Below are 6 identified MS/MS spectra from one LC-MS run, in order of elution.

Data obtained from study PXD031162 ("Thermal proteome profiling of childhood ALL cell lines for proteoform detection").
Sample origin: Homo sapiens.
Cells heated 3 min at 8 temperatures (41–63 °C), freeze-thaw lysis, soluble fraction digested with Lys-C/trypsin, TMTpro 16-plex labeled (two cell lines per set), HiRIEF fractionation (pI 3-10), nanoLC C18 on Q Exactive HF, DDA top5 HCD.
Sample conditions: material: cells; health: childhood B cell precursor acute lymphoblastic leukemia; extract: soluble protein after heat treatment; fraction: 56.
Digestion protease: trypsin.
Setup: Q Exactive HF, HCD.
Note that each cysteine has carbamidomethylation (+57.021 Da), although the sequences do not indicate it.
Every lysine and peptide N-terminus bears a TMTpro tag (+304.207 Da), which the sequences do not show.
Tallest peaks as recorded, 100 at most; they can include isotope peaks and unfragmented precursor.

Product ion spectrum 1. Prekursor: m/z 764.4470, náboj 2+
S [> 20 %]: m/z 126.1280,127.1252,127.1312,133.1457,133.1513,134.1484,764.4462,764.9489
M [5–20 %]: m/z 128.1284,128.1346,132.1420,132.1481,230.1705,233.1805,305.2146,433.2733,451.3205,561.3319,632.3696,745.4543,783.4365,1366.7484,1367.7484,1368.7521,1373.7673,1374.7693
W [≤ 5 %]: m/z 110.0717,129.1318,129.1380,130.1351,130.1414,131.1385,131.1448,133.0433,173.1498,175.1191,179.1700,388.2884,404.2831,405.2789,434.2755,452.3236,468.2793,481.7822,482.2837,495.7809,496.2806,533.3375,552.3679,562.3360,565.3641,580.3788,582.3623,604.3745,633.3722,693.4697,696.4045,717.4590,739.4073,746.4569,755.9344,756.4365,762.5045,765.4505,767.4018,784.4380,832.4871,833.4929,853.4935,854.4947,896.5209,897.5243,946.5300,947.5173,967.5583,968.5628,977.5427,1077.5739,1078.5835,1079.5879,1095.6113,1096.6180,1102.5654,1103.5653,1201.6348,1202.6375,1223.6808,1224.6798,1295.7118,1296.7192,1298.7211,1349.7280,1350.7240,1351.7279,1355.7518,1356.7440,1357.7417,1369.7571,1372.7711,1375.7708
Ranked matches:
1) QQALSNMK | 0.99
Calculated monoisotopic mass: 1526.8736 Da
Share of listed intensity explained: 79%
Source protein: Rho GTPase-activating protein 15 (ARHGAP15, Q53QZ3)
Residues: 122-129
Observed mass: 1526.879 Da
Labelled peaks:
reporter 126.1280
reporter 127.1252
reporter 127.1312
reporter 128.1284
reporter 128.1346
reporter 129.1318
reporter 129.1380
reporter 130.1351
reporter 130.1414
reporter 131.1385
reporter 131.1448
reporter 132.1420
reporter 132.1481
reporter 133.1457
reporter 133.1513
reporter 134.1484
cleaved tag 305.2146
a1 405.2789
b1 433.2733
b1 iso1 434.2755
y1 451.3205
y1 iso1 452.3236
a2 533.3375
b2 561.3319
b2 iso1 562.3360
y2 582.3623
a3 604.3745
b3 632.3696
b3 iso1 633.3722
y3 696.4045
a4 717.4590
b4 745.4543
b4 iso1 746.4569
precursor-NH3^2 755.9344
precursor-NH3^2 iso1 756.4365
precursor^2 764.4462
precursor^2 iso1 764.9489
precursor^2 iso2 765.4505
y4 783.4365
y4 iso1 784.4380
b5 832.4871
b5 iso1 833.4929
y5 896.5209
y5 iso1 897.5243
b6 946.5300
y6 967.5583
y6 iso1 968.5628
b7 1077.5739
b7 iso1 1078.5835
b7 iso2 1079.5879
y7 1095.6113
y7 iso1 1096.6180

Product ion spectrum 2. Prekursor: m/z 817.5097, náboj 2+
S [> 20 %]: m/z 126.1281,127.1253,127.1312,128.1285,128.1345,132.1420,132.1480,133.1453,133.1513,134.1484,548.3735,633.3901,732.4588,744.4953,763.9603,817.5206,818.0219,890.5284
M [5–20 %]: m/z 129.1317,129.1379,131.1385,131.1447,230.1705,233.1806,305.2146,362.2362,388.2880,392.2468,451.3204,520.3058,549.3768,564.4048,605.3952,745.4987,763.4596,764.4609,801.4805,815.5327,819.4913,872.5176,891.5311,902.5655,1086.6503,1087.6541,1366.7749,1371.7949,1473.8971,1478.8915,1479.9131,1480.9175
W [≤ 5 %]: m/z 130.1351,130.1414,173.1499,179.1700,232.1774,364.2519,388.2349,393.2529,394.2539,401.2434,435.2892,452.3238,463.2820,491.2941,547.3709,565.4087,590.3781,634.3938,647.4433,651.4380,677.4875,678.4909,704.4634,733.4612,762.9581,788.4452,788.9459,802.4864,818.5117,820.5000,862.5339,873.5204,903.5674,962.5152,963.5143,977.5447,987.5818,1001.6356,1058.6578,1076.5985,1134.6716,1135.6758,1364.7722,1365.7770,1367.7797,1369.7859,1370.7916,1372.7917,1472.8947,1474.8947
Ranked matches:
1) GTGIVSAPVPK | 0.99
Calculated monoisotopic mass: 1633.0060 Da
Share of listed intensity explained: 79%
Source protein: Small ribosomal subunit protein uS5 (RPS2, P15880)
Residues: 201-211
Observed mass: 1633.005 Da
Labelled peaks:
reporter 126.1281
reporter 127.1253
reporter 127.1312
reporter 128.1285
reporter 128.1345
reporter 129.1317
reporter 129.1379
reporter 130.1351
reporter 130.1414
reporter 131.1385
reporter 131.1447
reporter 132.1420
reporter 132.1480
reporter 133.1453
reporter 133.1513
reporter 134.1484
cleaved tag 305.2146
b1 362.2362
a2 435.2892
y1 451.3204
y1 iso1 452.3238
b2 463.2820
b3 520.3058
y2 548.3735
y2 iso1 549.3768
a4 605.3952
b4 633.3901
b4 iso1 634.3938
y3 647.4433
a5 704.4634
b5 732.4588
b5 iso1 733.4612
y4 744.4953
y4 iso1 745.4987
b6-H2O 801.4805
b6-H2O iso1 802.4864
y5 815.5327
b6 819.4913
b6 iso1 820.5000
a7 862.5339
b7-H2O 872.5176
b7-H2O iso1 873.5204
b7 890.5284
b7 iso1 891.5311
y6 902.5655
y6 iso1 903.5674
b8 987.5818
y7 1001.6356
a9 1058.6578
b9 1086.6503
b9 iso1 1087.6541

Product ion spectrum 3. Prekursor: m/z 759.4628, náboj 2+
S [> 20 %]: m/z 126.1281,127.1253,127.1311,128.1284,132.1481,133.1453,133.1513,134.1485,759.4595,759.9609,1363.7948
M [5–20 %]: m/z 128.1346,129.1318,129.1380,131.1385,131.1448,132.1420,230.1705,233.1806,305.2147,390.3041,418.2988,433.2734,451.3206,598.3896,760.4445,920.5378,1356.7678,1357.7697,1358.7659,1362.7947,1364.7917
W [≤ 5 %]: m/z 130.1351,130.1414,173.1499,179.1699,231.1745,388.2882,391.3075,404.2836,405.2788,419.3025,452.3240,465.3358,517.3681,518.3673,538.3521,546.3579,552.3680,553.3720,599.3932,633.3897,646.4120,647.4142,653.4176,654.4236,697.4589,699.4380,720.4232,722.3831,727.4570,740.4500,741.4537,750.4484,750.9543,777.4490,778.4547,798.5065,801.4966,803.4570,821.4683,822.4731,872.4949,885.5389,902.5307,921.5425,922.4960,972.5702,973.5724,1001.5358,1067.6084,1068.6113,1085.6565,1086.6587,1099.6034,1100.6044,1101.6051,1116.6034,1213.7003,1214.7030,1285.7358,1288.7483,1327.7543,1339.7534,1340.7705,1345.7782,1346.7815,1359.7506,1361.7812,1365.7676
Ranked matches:
1) QLSSTVFK | 0.99
Calculated monoisotopic mass: 1516.9110 Da
Share of listed intensity explained: 78%
Source protein: Fanconi anemia group D2 protein (FANCD2, Q9BXW9)
Residues: 562-569
Observed mass: 1516.911 Da
Labelled peaks:
reporter 126.1281
reporter 127.1253
reporter 127.1311
reporter 128.1284
reporter 128.1346
reporter 129.1318
reporter 129.1380
reporter 130.1351
reporter 130.1414
reporter 131.1385
reporter 131.1448
reporter 132.1420
reporter 132.1481
reporter 133.1453
reporter 133.1513
reporter 134.1485
cleaved tag 305.2147
a1 405.2788
b1 433.2734
y1 451.3206
y1 iso1 452.3240
b2 546.3579
y2 598.3896
y2 iso1 599.3932
b3 633.3897
y3 697.4589
b4 720.4232
precursor-NH3^2 750.9543
precursor^2 759.4595
precursor^2 iso1 759.9609
y4 798.5065
b5-H2O 803.4570
b5 821.4683
b5 iso1 822.4731
y5 885.5389
b6-H2O 902.5307
b6 920.5378
b6 iso1 921.5425
y6 972.5702
y6 iso1 973.5724
b7 1067.6084
b7 iso1 1068.6113
y7 1085.6565
y7 iso1 1086.6587
Further peaks fit a co-eluting peptide: VCASVTFK, charge 2, m/z 760.45; its peaks: y3 699.4380, b4 722.3831, b6 922.4960, y7 1116.6034

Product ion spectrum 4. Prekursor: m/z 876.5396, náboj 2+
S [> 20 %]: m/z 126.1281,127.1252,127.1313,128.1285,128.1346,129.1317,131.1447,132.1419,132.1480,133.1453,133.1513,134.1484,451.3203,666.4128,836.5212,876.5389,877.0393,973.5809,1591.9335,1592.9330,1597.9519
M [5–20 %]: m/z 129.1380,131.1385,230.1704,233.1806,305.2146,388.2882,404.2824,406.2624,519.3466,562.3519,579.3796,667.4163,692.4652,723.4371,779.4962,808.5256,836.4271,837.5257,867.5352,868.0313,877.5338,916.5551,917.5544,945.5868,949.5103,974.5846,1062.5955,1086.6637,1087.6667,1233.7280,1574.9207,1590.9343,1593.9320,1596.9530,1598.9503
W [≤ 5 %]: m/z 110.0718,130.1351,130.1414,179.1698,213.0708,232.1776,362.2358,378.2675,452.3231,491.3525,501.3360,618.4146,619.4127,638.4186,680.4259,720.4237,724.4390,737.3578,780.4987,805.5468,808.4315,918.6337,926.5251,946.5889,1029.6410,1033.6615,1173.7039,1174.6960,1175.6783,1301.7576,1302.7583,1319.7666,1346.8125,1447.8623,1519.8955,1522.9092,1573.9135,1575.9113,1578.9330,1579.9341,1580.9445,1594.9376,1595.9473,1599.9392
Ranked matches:
1) TLFGLHLSQK | 0.99
Calculated monoisotopic mass: 1751.0591 Da
Share of listed intensity explained: 80%
Source protein: Bifunctional purine biosynthesis protein ATIC (ATIC, P31939)
Residues: 380-389
Observed mass: 1751.065 Da
Labelled peaks:
immonium H 110.0718
reporter 126.1281
reporter 127.1252
reporter 127.1313
reporter 128.1285
reporter 128.1346
reporter 129.1317
reporter 129.1380
reporter 130.1351
reporter 130.1414
reporter 131.1385
reporter 131.1447
reporter 132.1419
reporter 132.1480
reporter 133.1453
reporter 133.1513
reporter 134.1484
cleaved tag 305.2146
a1 378.2675
b1 406.2624
y1 451.3203
y1 iso1 452.3231
a2 491.3525
b2-H2O 501.3360
b2 519.3466
y2-NH3 562.3519
y2 579.3796
a3 638.4186
b3 666.4128
b3 iso1 667.4163
b4 723.4371
b4 iso1 724.4390
y4 779.4962
y4 iso1 780.4987
a5 808.5256
b5 836.5212
b5 iso1 837.5257
precursor-H2O^2 867.5352
precursor-NH3^2 868.0313
precursor^2 876.5389
precursor^2 iso1 877.0393
precursor^2 iso2 877.5338
y5 916.5551
y5 iso1 917.5544
a6 945.5868
a6 iso1 946.5889
b6 973.5809
b6 iso1 974.5846
y6 1029.6410
b7 1086.6637
b7 iso1 1087.6667
b8 1173.7039
y8 1233.7280
b9 1301.7576
b9 iso1 1302.7583
y9 1346.8125

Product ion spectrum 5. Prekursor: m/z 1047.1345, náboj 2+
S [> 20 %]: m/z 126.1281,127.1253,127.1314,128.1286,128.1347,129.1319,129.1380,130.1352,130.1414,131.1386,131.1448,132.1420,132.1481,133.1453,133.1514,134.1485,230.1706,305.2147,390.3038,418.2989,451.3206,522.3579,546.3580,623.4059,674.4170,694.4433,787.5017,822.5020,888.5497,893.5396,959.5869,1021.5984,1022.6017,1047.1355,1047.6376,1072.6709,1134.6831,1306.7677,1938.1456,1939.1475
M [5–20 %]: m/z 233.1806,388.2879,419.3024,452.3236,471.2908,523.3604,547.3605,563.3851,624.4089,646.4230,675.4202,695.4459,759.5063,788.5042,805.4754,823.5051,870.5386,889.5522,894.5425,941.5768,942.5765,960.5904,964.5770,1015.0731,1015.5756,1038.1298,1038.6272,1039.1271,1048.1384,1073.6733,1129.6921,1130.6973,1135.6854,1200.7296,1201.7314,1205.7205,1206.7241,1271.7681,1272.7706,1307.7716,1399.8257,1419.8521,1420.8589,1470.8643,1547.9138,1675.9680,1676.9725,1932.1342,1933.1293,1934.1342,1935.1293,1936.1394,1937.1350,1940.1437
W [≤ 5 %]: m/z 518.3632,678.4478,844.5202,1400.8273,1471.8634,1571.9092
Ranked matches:
1) IQQLTALGAAQATAK | 0.99
Calculated monoisotopic mass: 2092.2501 Da
Share of listed intensity explained: 93%
Source protein: Prefoldin subunit 5 (PFDN5, Q99471)
Residues: 139-153
Observed mass: 2092.254 Da
Labelled peaks:
reporter 126.1281
reporter 127.1253
reporter 127.1314
reporter 128.1286
reporter 128.1347
reporter 129.1319
reporter 129.1380
reporter 130.1352
reporter 130.1414
reporter 131.1386
reporter 131.1448
reporter 132.1420
reporter 132.1481
reporter 133.1453
reporter 133.1514
reporter 134.1485
cleaved tag 305.2147
a1 390.3038
b1 418.2989
b1 iso1 419.3024
y1 451.3206
y1 iso1 452.3236
a2 518.3632
y2 522.3579
y2 iso1 523.3604
b2 546.3580
b2 iso1 547.3605
y3 623.4059
y3 iso1 624.4089
a3 646.4230
b3 674.4170
b3 iso1 675.4202
y4 694.4433
y4 iso1 695.4459
a4 759.5063
b4 787.5017
b4 iso1 788.5042
y5-NH3 805.4754
y5 822.5020
y5 iso1 823.5051
b5-H2O 870.5386
b5 888.5497
b5 iso1 889.5522
y6 893.5396
y6 iso1 894.5425
b6-H2O 941.5768
b6-H2O iso1 942.5765
b6 959.5869
b6 iso1 960.5904
y7 964.5770
y8 1021.5984
y8 iso1 1022.6017
precursor-H2O^2 1038.1298
precursor-NH3^2 1038.6272
precursor-NH3^2 iso1 1039.1271
precursor^2 1047.1355
precursor^2 iso1 1047.6376
precursor^2 iso2 1048.1384
b7 1072.6709
b7 iso1 1073.6733
b8 1129.6921
b8 iso1 1130.6973
y9 1134.6831
y9 iso1 1135.6854
b9 1200.7296
b9 iso1 1201.7314
y10 1205.7205
y10 iso1 1206.7241
b10 1271.7681
b10 iso1 1272.7706
y11 1306.7677
y11 iso1 1307.7716
b11 1399.8257
b11 iso1 1400.8273
y12 1419.8521
y12 iso1 1420.8589
b12 1470.8643
b12 iso1 1471.8634
y13 1547.9138
b13 1571.9092
y14 1675.9680
y14 iso1 1676.9725

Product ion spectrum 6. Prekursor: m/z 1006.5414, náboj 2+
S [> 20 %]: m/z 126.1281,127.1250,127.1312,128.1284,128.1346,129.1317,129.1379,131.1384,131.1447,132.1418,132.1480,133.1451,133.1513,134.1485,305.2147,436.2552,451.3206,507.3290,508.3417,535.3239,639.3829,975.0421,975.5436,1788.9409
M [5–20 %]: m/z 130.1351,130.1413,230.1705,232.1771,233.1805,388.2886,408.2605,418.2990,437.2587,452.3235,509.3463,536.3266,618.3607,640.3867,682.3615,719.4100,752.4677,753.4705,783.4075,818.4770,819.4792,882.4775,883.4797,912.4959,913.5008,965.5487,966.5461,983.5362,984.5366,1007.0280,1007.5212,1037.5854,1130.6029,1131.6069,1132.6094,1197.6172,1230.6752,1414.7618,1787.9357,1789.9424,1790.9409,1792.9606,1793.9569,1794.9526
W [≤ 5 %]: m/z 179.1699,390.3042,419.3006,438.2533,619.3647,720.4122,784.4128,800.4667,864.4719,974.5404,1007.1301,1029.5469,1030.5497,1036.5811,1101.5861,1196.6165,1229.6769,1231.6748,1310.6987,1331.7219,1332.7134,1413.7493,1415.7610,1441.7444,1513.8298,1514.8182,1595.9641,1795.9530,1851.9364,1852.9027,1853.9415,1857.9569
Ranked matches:
1) MVM[Oxidation]TVFACLMGK | 0.99
Calculated monoisotopic mass: 2011.0624 Da
Share of listed intensity explained: 83%
Observed mass: 2011.068 Da
Labelled peaks:
reporter 126.1281
reporter 127.1250
reporter 127.1312
reporter 128.1284
reporter 128.1346
reporter 129.1317
reporter 129.1379
reporter 130.1351
reporter 130.1413
reporter 131.1384
reporter 131.1447
reporter 132.1418
reporter 132.1480
reporter 133.1451
reporter 133.1513
reporter 134.1485
cleaved tag 305.2147
a1 408.2605
b1 436.2552
b1 iso1 437.2587
y1 451.3206
y1 iso1 452.3235
a2 507.3290
y2 508.3417
y2 iso1 509.3463
b2 535.3239
b2 iso1 536.3266
b3-CH4SO 618.3607
b3-CH4SO iso1 619.3647
y3 639.3829
y3 iso1 640.3867
b3 682.3615
b4-CH4SO 719.4100
b4-CH4SO iso1 720.4122
y4 752.4677
y4 iso1 753.4705
b4 783.4075
b4 iso1 784.4128
b5-CH4SO 818.4770
b5-CH4SO iso1 819.4792
b5-H2O 864.4719
b5 882.4775
b5 iso1 883.4797
y5 912.4959
y5 iso1 913.5008
b6-CH4SO 965.5487
b6-CH4SO iso1 966.5461
precursor-CH4SO^2 974.5404
y6 983.5362
y6 iso1 984.5366
b6 1029.5469
b6 iso1 1030.5497
b7-CH4SO 1036.5811
b7-CH4SO iso1 1037.5854
y7 1130.6029
y7 iso1 1131.6069
y7 iso2 1132.6094
b8-CH4SO 1196.6165
y8 1229.6769
y8 iso1 1230.6752
y8 iso2 1231.6748
y10-CH4SO 1413.7493